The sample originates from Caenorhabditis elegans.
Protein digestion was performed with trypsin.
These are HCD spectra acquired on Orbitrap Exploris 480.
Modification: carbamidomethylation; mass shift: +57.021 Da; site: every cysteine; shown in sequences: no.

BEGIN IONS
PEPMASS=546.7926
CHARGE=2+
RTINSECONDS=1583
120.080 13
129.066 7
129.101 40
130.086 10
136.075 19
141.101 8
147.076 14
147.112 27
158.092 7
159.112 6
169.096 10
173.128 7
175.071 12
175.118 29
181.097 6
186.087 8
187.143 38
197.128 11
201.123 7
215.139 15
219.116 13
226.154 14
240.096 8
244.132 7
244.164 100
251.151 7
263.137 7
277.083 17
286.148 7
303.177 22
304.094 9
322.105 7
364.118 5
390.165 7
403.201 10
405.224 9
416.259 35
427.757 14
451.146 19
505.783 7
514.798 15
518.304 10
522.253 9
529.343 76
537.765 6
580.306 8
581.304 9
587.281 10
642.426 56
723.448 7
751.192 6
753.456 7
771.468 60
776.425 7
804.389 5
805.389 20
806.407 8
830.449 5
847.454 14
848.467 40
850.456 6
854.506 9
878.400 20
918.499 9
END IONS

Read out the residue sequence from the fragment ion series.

Neutral mass 1091.571 Da (precursor m/z 546.7926, 2+).

y ions in order from the C-terminus, measured from water plus a proton (19.018):
y1 175.118: +156.100 = R
y2 303.177: +128.059 = Q
y3 416.259: +113.082 = L/I
y4 529.343: +113.084 = L/I
y5 642.426: +113.083 = L/I
y6 771.468: +129.042 = E
y7 918.499: +147.031 = M(+15.99)
Remaining mass between the last y ion and MH+: 174.08 = perhaps S + S

The b series is read from the N-terminus and starts from a proton (1.007):
b2 175.071: +174.064 = perhaps S + S
b3 322.105: +147.034 = M(+15.99)
b4 451.146: +129.041 = E

What the steps support is [gap 174.064]M[Oxidation]ELLLQR; they leave the rest open. L = Leu or Ile.

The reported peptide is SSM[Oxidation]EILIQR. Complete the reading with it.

174.064: SS, 174.064 by calculation
Its calculated mass is 1091.564 Da, and the precursor gives 1091.571.

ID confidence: 90%
Peak assignments:
147.076	a2+
158.092	y1-NH3+
175.071	b2+
175.118	y1+
286.148	y2-NH3+
303.177	y2+
304.094	b3-H2O+
322.105	b3+
364.118	internal SM[Oxidation]E
390.165	internal M[Oxidation]EI
416.259	y3+
451.146	b4+
529.343	y4+
642.426	y5+
753.456	y6-H2O+
771.468	y6+
854.506	y7-CH4SO+
918.499	y7+